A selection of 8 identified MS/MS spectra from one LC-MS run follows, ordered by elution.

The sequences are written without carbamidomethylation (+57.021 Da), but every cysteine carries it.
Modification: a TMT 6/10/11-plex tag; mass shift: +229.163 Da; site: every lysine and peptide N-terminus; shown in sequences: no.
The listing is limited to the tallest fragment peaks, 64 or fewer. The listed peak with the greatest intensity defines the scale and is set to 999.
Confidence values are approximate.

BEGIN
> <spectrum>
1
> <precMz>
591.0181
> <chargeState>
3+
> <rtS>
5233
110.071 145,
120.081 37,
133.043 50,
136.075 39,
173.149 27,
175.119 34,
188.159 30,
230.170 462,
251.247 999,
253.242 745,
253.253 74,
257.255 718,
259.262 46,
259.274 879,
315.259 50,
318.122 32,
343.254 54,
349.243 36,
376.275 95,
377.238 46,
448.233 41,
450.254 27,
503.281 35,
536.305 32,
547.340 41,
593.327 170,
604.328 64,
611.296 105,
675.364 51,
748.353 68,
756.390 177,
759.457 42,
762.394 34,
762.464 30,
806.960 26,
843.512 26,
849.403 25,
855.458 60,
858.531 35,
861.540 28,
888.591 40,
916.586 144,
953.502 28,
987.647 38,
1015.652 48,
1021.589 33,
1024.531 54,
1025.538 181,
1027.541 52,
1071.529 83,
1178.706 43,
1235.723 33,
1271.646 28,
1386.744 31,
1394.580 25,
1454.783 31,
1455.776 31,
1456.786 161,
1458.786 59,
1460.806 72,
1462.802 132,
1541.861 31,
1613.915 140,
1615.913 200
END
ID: LKSEVYGCK
How sure: 0.90
Modifications: only the fixed ones | Precursor mass error: +0.4 ppm | Bond coverage: 7 of 8 | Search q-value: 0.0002 | Species: Mytilus galloprovincialis | Order taken from the database: S3-E4
Fragment ions: 376.275 [y1], 536.305 [y2], 593.327 [y3], 756.390 [y4], 855.458 [y5], 1071.529 [y7], 343.254 [b1], 916.586 [b4], 1015.652 [b5], 1178.706 [b6], 315.259 [a1], 888.591 [a4], 133.043 [imm. C(cam)], 136.075 [imm. Y], 230.170 [cleaved tag]

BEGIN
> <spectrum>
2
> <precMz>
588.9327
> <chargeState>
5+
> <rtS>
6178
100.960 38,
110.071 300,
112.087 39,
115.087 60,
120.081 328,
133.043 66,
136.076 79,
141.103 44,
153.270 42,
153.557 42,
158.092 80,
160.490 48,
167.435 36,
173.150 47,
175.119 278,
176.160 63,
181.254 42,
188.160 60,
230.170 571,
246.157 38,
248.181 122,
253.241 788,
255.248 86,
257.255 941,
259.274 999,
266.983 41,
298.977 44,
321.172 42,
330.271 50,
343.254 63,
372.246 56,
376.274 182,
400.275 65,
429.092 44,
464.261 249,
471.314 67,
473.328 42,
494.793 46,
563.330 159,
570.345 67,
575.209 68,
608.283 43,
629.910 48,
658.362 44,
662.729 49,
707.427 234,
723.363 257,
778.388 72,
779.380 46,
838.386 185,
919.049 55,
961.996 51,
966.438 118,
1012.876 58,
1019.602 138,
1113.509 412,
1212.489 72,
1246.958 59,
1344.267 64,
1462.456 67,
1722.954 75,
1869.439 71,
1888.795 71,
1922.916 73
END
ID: KALTTERPKDFQDCVAFAR
How sure: 0.99
Modifications: only the fixed ones | Precursor mass error: +0.4 ppm | Bond coverage: 9 of 18 | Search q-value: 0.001 | Species: Mytilus galloprovincialis | Order taken from the database: K1-R7, P8-D10, A16-F17
Fragment ions: 175.119 [y1], 246.157 [y2], 464.261 [y4], 563.330 [y5], 723.363 [y6], 838.386 [y7], 966.438 [y8], 1113.509 [y9], 629.910 [b7++], 158.092 [y1-NH3], 570.345 [PKD internal], 112.087 [imm. R-NH3], 120.081 [imm. F], 133.043 [imm. C(cam)], 230.170 [cleaved tag]

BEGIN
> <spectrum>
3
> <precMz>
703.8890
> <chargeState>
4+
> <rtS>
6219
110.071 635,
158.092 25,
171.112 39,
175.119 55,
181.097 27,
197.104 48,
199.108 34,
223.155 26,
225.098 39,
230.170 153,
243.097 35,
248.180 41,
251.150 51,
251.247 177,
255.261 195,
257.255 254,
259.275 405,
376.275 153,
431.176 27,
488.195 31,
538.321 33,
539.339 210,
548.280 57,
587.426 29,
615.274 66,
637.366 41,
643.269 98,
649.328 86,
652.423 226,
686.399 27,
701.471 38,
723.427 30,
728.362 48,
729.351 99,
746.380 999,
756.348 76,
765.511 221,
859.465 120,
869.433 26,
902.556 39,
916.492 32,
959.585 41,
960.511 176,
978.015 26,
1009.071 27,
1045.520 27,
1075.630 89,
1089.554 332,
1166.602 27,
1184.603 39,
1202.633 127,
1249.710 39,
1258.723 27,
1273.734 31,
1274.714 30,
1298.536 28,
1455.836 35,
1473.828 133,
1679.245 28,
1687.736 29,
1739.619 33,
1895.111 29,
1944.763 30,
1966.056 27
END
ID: KNPYNPTLSHLETIPTTTGNR
How sure: 0.99
Modifications: only the fixed ones | Precursor mass error: -0.6 ppm | Bond coverage: 12 of 20 | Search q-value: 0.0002 | Species: Mytilus galloprovincialis | Order taken from the database: P3-N5, P6-T7, L8-H10, T17-N20
Fragment ions: 175.119 [y1], 548.280 [y5], 649.328 [y6], 746.380 [y7], 859.465 [y8], 960.511 [y9], 1089.554 [y10], 1202.633 [y11], 587.426 [b1], 701.471 [b2], 1075.630 [b5], 538.321 [b5++], 1273.734 [b7], 637.366 [b7++], 158.092 [y1-NH3], 728.362 [y7-H2O], 729.351 [y7-NH3], 1455.836 [b9-H2O], 171.112 [PT-CO internal], 181.097 [PT-H2O internal], 197.104 [SH-CO internal], 199.108 [PT internal], 223.155 [HL-CO internal], 225.098 [SH internal], 251.150 [HL internal], 110.071 [imm. H], 230.170 [cleaved tag]

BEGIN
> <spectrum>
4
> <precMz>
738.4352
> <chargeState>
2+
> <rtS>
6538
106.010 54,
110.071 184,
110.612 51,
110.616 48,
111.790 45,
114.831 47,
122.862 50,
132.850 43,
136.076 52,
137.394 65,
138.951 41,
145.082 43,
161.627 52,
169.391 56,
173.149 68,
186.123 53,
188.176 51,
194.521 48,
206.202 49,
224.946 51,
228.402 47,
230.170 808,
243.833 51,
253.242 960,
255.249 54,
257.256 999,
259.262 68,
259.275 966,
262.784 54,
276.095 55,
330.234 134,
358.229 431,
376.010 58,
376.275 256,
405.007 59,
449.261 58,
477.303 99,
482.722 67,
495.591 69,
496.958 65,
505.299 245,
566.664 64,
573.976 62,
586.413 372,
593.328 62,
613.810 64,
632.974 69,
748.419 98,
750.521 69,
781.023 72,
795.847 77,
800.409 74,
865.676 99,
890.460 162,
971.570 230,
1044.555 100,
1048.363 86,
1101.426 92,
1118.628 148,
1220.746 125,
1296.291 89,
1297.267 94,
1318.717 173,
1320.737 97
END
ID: QFPSSNPLK
How sure: 0.90
Modifications: only the fixed ones | Precursor mass error: +0.6 ppm | Bond coverage: 4 of 8 | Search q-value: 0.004 | Species: Mytilus galloprovincialis | Order taken from the database: P3-N6, P7-L8
Fragment ions: 376.275 [y1], 586.413 [y3], 971.570 [y7], 1118.628 [y8], 358.229 [b1], 505.299 [b2], 890.460 [b6], 330.234 [a1], 477.303 [a2], 230.170 [cleaved tag]

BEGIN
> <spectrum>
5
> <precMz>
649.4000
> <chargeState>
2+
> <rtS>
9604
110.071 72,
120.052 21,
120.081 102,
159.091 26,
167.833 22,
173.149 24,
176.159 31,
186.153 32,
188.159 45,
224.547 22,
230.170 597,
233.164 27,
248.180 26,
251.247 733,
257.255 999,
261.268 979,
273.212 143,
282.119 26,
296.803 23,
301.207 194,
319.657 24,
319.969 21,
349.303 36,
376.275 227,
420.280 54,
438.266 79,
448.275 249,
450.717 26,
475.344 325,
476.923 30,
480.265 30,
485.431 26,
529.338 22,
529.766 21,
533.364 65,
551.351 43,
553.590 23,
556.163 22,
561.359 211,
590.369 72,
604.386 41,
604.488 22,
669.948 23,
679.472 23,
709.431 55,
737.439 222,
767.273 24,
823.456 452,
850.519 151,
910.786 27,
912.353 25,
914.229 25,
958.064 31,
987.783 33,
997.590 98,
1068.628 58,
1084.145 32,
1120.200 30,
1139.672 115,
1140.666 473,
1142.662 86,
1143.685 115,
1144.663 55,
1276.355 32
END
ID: AFLFDVK
How sure: 0.99
Modifications: only the fixed ones | Precursor mass error: +0.5 ppm | Bond coverage: 6 of 6 | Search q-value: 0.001 | Order taken from the database: none
Fragment ions: 376.275 [y1], 475.344 [y2], 590.369 [y3], 737.439 [y4], 850.519 [y5], 997.590 [y6], 301.207 [b1], 448.275 [b2], 561.359 [b3], 823.456 [b5], 273.212 [a1], 420.280 [a2], 533.364 [a3], 120.081 [imm. F], 230.170 [cleaved tag]

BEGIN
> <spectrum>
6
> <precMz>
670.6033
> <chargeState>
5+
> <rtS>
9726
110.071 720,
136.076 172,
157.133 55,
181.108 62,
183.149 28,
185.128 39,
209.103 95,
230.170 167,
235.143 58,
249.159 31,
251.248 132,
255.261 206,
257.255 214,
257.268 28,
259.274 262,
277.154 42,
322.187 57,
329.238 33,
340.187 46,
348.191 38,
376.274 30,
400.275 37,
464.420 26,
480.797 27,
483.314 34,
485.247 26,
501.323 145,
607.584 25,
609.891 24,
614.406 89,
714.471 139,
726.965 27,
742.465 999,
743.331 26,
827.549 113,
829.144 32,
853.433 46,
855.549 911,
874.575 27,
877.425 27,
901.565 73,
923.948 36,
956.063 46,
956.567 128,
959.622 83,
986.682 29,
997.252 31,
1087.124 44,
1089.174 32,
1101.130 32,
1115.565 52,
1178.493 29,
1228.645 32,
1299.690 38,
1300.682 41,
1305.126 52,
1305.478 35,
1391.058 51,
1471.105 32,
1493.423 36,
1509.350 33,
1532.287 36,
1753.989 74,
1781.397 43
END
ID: VATLGALHALYVPLEIREDVPEKK
How sure: 0.90
Modifications: only the fixed ones | Precursor mass error: +0.4 ppm | Bond coverage: 10 of 23 | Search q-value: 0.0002 | Order taken from the database: G5-A6, H8-L10, Y11-V12, P13-V20, P21-K23
Fragment ions: 376.274 [y1], 959.622 [y4], 956.063 [y12++], 1087.124 [y14++], 329.238 [b1], 400.275 [b2], 501.323 [b3], 614.406 [b4], 742.465 [b6], 855.549 [b7], 483.314 [b3-H2O], 714.471 [a6], 827.549 [a7], 157.133 [AL-CO internal], 181.108 [HA-CO internal], 185.128 [AL internal], 209.103 [HA internal], 249.159 [LY-CO internal], 277.154 [LY internal], 322.187 [ALH internal], 340.187 [PLE internal], 348.191 [ALY internal], 485.247 [HALY internal], 110.071 [imm. H], 136.076 [imm. Y], 230.170 [cleaved tag]

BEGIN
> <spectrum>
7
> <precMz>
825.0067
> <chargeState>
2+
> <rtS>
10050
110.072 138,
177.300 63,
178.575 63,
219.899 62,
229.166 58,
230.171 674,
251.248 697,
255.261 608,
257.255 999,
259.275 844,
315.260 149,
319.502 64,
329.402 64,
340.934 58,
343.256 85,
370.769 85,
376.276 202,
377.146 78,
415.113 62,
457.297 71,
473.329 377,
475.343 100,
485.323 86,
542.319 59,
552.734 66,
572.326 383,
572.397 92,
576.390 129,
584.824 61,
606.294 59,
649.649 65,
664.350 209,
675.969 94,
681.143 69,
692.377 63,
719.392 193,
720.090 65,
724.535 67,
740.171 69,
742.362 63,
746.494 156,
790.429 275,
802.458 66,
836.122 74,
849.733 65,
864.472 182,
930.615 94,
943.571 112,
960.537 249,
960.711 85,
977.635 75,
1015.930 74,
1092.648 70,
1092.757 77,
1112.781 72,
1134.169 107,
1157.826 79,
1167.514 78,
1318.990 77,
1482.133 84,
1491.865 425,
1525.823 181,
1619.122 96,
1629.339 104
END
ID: INDFAIGITVK
How sure: 0.99
Modifications: only the fixed ones | Precursor mass error: +1.4 ppm | Bond coverage: 10 of 10 | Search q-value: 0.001 | Order taken from the database: none
Fragment ions: 376.276 [y1], 475.343 [y2], 576.390 [y3], 746.494 [y5], 930.615 [y7], 343.256 [b1], 457.297 [b2], 572.326 [b3], 719.392 [b4], 790.429 [b5], 960.537 [b7], 315.260 [a1], 230.171 [cleaved tag]

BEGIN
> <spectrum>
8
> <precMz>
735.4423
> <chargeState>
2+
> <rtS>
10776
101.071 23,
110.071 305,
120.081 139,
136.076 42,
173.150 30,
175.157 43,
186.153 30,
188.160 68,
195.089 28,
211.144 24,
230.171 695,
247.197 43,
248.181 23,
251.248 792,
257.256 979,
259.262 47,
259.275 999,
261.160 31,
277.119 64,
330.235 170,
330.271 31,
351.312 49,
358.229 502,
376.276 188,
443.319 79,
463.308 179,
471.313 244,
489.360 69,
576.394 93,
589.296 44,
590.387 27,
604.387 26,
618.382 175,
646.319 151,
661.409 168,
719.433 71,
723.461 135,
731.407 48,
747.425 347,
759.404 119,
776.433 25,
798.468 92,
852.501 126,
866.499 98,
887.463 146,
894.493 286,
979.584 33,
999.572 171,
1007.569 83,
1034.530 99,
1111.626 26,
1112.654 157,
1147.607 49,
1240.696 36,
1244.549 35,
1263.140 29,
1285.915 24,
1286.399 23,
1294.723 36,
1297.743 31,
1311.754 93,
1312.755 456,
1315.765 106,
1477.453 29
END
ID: QLFEFLSK
How sure: 0.99
Modifications: only the fixed ones | Precursor mass error: +0.3 ppm | Bond coverage: 7 of 7 | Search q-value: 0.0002 | Species: Mytilus galloprovincialis | Order taken from the database: none
Fragment ions: 376.276 [y1], 463.308 [y2], 576.394 [y3], 723.461 [y4], 852.501 [y5], 999.572 [y6], 1112.654 [y7], 358.229 [b1], 471.313 [b2], 618.382 [b3], 747.425 [b4], 894.493 [b5], 1007.569 [b6], 330.235 [a1], 443.319 [a2], 590.387 [a3], 719.433 [a4], 866.499 [a5], 979.584 [a6], 101.071 [imm. Q], 120.081 [imm. F], 230.171 [cleaved tag]

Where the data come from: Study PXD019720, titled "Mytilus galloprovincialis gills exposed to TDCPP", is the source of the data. The sample was obtained from Mytilus galloprovincialis. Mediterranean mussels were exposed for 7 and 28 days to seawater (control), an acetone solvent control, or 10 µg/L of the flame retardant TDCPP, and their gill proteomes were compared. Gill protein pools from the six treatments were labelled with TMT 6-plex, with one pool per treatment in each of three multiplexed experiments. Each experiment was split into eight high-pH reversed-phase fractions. The sample: run type: fraction series; material: gills; mixed conditions: control, solvent control (acetone) and TDCPP 10 µg/L at 7 and 28 days; extract: high pH reversed-phase peptide fraction; fraction: fraction 7. Peptides were generated by digestion with trypsin. Spectrometer: LTQ Orbitrap Elite.